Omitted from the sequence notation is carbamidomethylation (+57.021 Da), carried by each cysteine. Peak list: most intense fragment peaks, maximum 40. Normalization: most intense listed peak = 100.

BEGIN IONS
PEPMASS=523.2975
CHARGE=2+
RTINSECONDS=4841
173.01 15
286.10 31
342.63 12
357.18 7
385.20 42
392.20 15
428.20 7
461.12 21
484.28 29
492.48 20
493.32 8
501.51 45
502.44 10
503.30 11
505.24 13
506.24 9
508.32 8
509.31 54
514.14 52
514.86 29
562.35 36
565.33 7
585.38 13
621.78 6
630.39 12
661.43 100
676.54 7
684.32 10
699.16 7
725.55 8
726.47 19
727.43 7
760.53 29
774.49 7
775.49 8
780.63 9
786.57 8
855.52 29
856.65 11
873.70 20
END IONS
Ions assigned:
m/z 173.01: b1
m/z 286.10: b2
m/z 357.18: a3
m/z 385.20: b3
m/z 428.20: y8-H2O 2+
m/z 484.28: b4
m/z 514.14: precursor-H2O 2+
m/z 562.35: y5
m/z 585.38: b5
m/z 661.43: y6
m/z 760.53: y7
m/z 855.52: y8-H2O
m/z 856.65: y8-H2O isotope
m/z 873.70: y8
Ranking:
* (+43.01)-ELVVTNSIK | probable, 90%
Modified residues: carbamylation on the N-terminus
Elemental formula: C45H80N12O16
Monoisotopic mass: 1044.5815 Da
Precursor error: -1.0 ppm
Cleavages seen: 5 of 8
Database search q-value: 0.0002
From protein: Ribose-phosphate pyrophosphokinase (prs, P14193)
Organism: Bacillus subtilis
Measured neutral mass: 1044.580 Da
Order not fixed by the main ion series: N6-K9

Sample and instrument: This sample is of Bacillus subtilis subsp. subtilis str. 168 origin. Conditions of this sample: strain: 168 trp+; material: cells; extract: Lys-C digest; method: LTQ Orbitrap Elite, CID. Fragment ions were generated by CID. Fragment m/z values are accurate only to about 0.5.